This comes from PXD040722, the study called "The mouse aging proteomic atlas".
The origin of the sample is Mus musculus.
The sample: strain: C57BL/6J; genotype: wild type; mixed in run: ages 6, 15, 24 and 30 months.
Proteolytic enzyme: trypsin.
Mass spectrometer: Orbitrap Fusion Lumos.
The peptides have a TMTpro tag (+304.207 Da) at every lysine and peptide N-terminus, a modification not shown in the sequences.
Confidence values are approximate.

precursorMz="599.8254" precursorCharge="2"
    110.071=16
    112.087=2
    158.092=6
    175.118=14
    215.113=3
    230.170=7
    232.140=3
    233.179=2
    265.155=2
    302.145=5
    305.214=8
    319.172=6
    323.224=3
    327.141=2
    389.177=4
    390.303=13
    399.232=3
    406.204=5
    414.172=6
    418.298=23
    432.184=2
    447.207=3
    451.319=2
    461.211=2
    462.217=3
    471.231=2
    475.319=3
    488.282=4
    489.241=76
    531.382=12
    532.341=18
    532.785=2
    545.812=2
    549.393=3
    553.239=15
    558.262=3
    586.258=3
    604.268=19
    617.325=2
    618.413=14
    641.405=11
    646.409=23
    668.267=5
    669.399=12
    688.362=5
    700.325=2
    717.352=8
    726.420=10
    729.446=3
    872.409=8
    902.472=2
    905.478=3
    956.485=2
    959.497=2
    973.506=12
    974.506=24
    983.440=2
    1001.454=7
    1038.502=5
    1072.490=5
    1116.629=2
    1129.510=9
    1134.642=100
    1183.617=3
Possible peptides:
1. LLDM[Oxidation]SSGR (99%)
Calculated monoisotopic mass: 1197.6348 Da | Explained intensity: 45% | Backbone bonds with an ion: 7 of 7 | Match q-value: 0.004 | Source protein: BLOC-2 complex member HPS6 (Hps6, Q8BLY7) | Protein's organism: Mus musculus | Stretches of unproven order: none
Fragment ions:
imm R-NH3 112.087
y1-NH3 158.092
y1 175.118
y2-NH3 215.113
y2 232.140
y3-NH3 302.145
intact tag 305.214
y3 319.172
y4-NH3 389.177
a1 390.303
y4 406.204
b1 418.298
y5-CH4SO 489.241
b2 531.382
y5 553.239
y6-CH4SO 604.268
a3 618.413
b3 646.409
y6 668.267
y7-CH4SO 717.352
b4-CH4SO 729.446